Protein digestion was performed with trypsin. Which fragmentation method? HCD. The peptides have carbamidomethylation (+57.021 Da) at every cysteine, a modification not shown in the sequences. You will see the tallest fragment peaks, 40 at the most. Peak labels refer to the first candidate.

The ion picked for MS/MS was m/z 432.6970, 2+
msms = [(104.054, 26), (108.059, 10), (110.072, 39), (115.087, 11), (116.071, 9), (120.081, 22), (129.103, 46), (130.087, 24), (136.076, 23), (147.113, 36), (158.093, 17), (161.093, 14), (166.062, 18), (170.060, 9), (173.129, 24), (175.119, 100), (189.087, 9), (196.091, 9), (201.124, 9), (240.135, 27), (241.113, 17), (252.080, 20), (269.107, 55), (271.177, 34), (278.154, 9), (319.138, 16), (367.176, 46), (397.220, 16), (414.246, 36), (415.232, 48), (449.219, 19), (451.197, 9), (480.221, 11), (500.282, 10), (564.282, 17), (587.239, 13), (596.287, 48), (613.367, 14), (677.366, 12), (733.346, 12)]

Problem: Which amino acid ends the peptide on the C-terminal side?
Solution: That is lysine (K).

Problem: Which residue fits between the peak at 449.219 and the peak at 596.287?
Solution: The residue mass of phenylalanine (F) is 147.068, which matches the gap of 147.068.

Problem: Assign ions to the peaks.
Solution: 147.113 y(1) +K; 278.154 y(2) +M; 449.219 y(4) +GN; 596.287 y(5) +F; 733.346 y(6) +H; 367.176 y(6)^2; 269.107 b(2) +MH; 587.239 b(5) +FGN; 129.103 y(1)-18; 130.087 y(1)-17; 241.113 a(2); 319.138 internal-FGN; 104.054 M immonium; 110.072 H immonium; 120.081 F immonium

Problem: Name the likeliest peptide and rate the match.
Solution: {"MHFGNMK": 0.99}

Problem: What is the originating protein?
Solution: Myosin-15 (MYH15, Q9Y2K3), residues 349 to 355 (shared; other genes: 1).

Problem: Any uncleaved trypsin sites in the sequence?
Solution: No site was missed.